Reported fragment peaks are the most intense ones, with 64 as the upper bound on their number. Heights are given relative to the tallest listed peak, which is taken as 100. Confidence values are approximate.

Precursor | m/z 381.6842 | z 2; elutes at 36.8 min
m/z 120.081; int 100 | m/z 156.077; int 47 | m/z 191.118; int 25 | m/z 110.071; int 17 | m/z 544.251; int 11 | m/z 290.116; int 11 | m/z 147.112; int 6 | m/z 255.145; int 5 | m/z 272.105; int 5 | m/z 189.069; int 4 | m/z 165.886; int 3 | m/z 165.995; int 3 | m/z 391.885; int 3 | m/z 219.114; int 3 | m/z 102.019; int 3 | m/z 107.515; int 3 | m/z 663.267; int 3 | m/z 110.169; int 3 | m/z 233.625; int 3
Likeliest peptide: AFGMTVH - good, 85%
Modified residues: none
Chemical formula: C34H51N9O9S
Theoretical neutral mass: 761.3530 Da
Bond coverage: 3 of 6
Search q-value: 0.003
Precursor neutral mass: 761.354 Da
Peptide ends: one end was not made by the enzyme
Order not fixed by the main ion series: A1-F2, G3-T5
Peaks accounted for:
120.081	F immonium
156.077	y(1)
191.118	a(2)
110.071	H immonium
544.251	y(5)
290.116	int(GMT)
255.145	y(2)
272.105	int(GMT-18)
189.069	int(GM)
219.114	b(2)

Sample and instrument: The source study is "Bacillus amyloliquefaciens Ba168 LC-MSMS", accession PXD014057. The analysed material came from Bacillus amyloliquefaciens. Sample conditions: strain: Ba168 (CGMCC 6462); material: culture supernatant proteins; medium: inorganic nitrogen medium (glucose, ammonium sulfate); time: 72 h; extract: ammonium sulfate precipitate, tryptic digest. Proteins were proteolysed with trypsin. Acquired on Q Exactive.